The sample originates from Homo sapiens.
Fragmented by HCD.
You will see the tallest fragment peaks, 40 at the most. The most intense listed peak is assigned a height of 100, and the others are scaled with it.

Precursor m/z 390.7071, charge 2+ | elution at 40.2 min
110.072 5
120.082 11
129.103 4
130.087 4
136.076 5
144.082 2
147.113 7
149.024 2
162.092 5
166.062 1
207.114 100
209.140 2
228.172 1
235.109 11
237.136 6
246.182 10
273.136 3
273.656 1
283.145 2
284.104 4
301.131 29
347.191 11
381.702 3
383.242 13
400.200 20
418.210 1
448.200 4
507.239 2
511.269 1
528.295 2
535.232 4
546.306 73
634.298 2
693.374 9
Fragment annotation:
y1 +K 147.113
y2 +V 246.182
y3 +H 383.242
y4 +Y 546.306
y4(2+) 273.656
y5 +F 693.374
y5(2+) 347.191
b2 +SF 235.109
b4 +YH 535.232
b5 +V 634.298
y1-18 129.103
y1-17 130.087
y2-18 228.172
y4-18 528.295
a2 207.114
a4 507.239
precursor-18(2+) 381.702
int HV-28 209.140
int HV 237.136
int YH-28 273.136
int YH 301.131
int YHV 400.200
int FYH 448.200
imm. H 110.072
imm. F 120.082
imm. Y 136.076
ID: SFYHVK (confident)
Modifications: none
Error: +3.9 ppm
Share of listed intensity explained: 95%
Cleavages seen: 5 of 5
Organism: Homo sapiens